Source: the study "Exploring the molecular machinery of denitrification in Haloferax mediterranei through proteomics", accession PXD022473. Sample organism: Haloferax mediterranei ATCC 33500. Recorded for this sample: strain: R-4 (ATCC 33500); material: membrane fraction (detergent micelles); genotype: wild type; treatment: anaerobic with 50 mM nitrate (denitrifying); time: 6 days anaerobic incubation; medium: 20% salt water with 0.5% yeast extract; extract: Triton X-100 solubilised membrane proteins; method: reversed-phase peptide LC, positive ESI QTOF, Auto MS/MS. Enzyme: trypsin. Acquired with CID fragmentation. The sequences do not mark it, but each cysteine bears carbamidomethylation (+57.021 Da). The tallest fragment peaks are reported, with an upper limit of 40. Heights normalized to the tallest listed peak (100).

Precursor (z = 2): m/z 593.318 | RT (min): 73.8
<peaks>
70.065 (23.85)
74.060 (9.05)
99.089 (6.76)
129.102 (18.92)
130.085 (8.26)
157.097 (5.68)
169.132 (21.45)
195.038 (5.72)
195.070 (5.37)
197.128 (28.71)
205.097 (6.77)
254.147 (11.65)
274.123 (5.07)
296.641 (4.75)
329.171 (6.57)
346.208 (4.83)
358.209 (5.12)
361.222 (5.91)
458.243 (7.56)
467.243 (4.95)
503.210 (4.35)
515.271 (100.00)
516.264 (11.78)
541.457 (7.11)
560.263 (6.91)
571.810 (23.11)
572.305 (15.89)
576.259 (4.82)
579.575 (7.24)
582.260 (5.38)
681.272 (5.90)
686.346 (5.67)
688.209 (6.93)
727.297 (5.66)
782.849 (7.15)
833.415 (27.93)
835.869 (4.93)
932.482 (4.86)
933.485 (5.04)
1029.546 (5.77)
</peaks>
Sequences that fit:
  (carb)-IPVFNPEQAK (0.90)
Molecular formula: C54H84N14O16 | Calculated mass: 1184.6190 Da | Share of listed intensity explained: 61% | Bonds covered: 6 of 9 | Protein: Nitrous-oxide reductase (nosZ, I3R9L6) | Precursor neutral mass: 1184.621 Da
Assigned peaks:
70.07	P immonium
129.10	a(1)+
130.09	y(1)-NH3+
157.10	b(1)+
169.13	internal-PV-CO
197.13	internal-PV
254.15	b(2)+
346.21	y(3)+
515.27	y(9)++
572.31	y(5)+
686.35	y(6)+
833.42	y(7)+
932.48	y(8)+
933.49	y(8)+ isotope